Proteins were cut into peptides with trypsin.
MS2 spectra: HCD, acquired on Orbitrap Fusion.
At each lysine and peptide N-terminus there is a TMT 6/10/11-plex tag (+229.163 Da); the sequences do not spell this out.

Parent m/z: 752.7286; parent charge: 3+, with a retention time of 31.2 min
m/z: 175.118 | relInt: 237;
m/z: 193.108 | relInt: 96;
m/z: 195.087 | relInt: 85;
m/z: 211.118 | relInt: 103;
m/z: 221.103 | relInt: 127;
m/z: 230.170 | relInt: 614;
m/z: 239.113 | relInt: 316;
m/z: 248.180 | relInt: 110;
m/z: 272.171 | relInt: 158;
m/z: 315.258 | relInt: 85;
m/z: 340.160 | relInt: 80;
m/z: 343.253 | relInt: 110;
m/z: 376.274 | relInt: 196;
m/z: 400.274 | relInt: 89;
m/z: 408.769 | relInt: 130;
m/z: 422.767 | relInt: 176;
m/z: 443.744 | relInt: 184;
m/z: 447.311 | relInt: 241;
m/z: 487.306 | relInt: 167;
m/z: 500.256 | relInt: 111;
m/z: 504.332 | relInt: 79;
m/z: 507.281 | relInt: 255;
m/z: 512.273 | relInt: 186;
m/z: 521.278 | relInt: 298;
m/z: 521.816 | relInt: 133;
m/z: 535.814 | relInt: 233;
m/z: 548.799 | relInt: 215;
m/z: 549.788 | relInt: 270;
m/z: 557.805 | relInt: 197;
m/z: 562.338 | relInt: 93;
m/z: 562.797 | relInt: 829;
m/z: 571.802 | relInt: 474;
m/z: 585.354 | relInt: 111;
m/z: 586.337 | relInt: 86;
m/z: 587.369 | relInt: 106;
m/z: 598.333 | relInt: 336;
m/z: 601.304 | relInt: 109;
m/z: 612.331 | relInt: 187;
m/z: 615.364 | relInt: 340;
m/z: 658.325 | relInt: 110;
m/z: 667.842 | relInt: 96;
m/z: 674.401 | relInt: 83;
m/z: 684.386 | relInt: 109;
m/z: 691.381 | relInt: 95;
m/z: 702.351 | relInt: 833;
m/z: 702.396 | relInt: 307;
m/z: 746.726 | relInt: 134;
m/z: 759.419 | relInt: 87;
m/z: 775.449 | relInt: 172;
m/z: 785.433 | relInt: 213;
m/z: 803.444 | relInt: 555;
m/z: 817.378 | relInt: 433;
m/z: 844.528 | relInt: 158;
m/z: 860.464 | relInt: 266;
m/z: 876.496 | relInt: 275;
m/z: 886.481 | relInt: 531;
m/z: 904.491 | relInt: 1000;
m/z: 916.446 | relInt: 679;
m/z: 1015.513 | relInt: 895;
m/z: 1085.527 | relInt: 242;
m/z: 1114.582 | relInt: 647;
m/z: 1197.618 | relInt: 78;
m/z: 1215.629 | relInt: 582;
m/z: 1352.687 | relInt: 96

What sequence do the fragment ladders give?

The 3+ precursor at m/z 752.7286 corresponds to a neutral mass of 2255.164 Da.

y series, C-terminal residue first, counted from water plus a proton (19.018):
y1 175.118: +156.100 = R
y ion 500.256: +325.138 = a gap that this step does not resolve
y ion 601.304: +101.048 = T
y ion 702.351: +101.047 = T
y ion 817.378: +115.027 = D
y ion 916.446: +99.068 = V
y ion 1015.513: +99.067 = V
y ion 1114.582: +99.069 = V
y ion 1215.629: +101.047 = T
y ion 1352.687: +137.058 = H
Step from the final y ion to the whole peptide (MH+): 903.48 = a gap that this step does not resolve

Reading from the N-terminal end, the b series starts at a proton (1.007):
b1 343.253: +342.246 = L/I with the terminal +229.16
b2 400.274: +57.021 = G
b3 487.306: +87.032 = S
b4 615.364: +128.058 = Q
b5 702.396: +87.032 = S
b6 803.444: +101.048 = T
b7 904.491: +101.047 = T

Putting the steps together: LGSQSTTHTVVVDTT[gap 325.138]R. This is not a full sequence. Any L could be I.

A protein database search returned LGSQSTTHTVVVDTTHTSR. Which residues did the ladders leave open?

The gap of 325.138 is HTS, calculated 325.139.
Its calculated mass is 2255.171 Da, and the precursor gives 2255.164.

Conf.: high
Fragment matches:
m/z 175.118: y1
m/z 211.118: int(TH-CO)
m/z 221.103: int(TH-H2O)
m/z 230.170: tag ion
m/z 239.113: int(TH)
m/z 315.258: a1
m/z 340.160: int(TTH)
m/z 343.253: b1
m/z 400.274: b2
m/z 487.306: b3
m/z 500.256: y4
m/z 512.273: b8-H2O 2+
m/z 521.278: b8 2+
m/z 562.797: b9-H2O 2+
m/z 571.802: b9 2+
m/z 587.369: a4
m/z 598.333: b4-NH3
m/z 601.304: y5
m/z 612.331: b10-H2O 2+
m/z 615.364: b4
m/z 667.842: y12-H2O 2+
m/z 674.401: a5
m/z 684.386: b5-H2O
m/z 702.351: y6
m/z 702.396: b5
m/z 746.726: precursor-H2O 3+
m/z 775.449: a6
m/z 785.433: b6-H2O
m/z 803.444: b6
m/z 817.378: y7
m/z 876.496: a7
m/z 886.481: b7-H2O
m/z 904.491: b7
m/z 916.446: y8
m/z 1015.513: y9
m/z 1114.582: y10
m/z 1197.618: y11-H2O
m/z 1215.629: y11
m/z 1352.687: y12